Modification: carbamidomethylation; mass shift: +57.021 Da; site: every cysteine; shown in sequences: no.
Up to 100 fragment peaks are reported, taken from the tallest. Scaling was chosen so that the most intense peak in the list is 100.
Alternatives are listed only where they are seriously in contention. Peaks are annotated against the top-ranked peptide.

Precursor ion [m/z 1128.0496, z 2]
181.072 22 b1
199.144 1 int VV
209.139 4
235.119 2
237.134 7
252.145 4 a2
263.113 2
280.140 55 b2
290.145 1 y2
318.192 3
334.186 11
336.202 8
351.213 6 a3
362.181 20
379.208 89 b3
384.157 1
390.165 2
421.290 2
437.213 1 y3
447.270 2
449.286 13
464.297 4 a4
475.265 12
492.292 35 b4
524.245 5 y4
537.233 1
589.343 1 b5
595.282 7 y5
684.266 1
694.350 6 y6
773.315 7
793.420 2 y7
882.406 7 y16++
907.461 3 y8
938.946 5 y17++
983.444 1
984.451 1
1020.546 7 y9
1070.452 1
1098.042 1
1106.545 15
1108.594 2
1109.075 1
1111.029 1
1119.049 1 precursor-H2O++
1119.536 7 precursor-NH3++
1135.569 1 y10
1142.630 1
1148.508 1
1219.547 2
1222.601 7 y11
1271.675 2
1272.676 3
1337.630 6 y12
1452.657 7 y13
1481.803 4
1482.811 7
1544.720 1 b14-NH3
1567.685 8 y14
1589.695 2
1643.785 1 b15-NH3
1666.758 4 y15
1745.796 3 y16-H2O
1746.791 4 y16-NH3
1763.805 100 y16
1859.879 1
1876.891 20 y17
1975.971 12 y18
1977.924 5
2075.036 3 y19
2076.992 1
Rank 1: [Carbamyl]-HVVLPVDDDSDLNVVASFDR
How sure: 0.99
Other candidates: none found
Modifications: carbamylation on the N-terminus | Error: -0.9 ppm | Intensity explained: 75% | Backbone bonds with an ion: 18 of 19 | From protein: Retinoblastoma-binding protein 5 (RBBP5, Q15291) | Location: 142-161 | Neutral mass: 2254.085 Da

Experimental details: Sample source (organism): Homo sapiens. Proteins were proteolysed with trypsin. The spectra were recorded with HCD fragmentation.